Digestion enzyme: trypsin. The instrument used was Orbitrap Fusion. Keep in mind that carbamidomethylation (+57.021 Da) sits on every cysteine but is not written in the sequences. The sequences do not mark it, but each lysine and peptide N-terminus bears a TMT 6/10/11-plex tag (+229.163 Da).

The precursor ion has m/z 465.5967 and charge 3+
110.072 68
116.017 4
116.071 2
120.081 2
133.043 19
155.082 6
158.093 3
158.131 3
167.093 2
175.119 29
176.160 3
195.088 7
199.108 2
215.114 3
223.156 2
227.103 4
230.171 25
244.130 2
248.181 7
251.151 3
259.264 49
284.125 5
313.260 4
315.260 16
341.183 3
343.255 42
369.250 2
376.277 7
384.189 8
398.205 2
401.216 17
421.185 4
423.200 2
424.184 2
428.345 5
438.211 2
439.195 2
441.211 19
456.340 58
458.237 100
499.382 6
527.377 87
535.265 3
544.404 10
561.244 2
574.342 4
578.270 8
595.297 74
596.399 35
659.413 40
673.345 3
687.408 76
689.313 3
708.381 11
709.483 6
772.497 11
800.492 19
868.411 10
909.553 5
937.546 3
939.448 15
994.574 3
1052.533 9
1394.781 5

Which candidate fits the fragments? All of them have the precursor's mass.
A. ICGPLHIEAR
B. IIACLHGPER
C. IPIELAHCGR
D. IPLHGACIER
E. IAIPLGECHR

IIACLHGPER, labeled B.

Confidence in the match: high, 99%
Peak identities: 458.24 y4, 527.38 b3, 687.41 b4, 595.30 y5, 110.07 imm(H), 456.34 b2, 343.26 b1, 659.41 a4, 175.12 y1, 230.17 cleaved tag, 441.21 y4-NH3, 133.04 imm(C(cam)), 800.49 b5, 401.22 y3, 315.26 a1, 939.45 y8, 708.38 y6, 772.50 a5, 868.41 y7, 1052.53 y9, 384.19 y3-NH3, 578.27 y5-NH3, 195.09 internal-HG, 499.38 a3, 155.08 internal-GP, 428.35 a2, 284.13 internal-GPE, 1394.78 prec, 909.55 a6, 227.10 internal-PE, 421.19 internal-HGPE, 158.09 y1-NH3, 937.55 b6, 994.57 b7, 251.15 internal-LH, 223.16 internal-LH-CO, 167.09 internal-HG-CO, 199.11 internal-PE-CO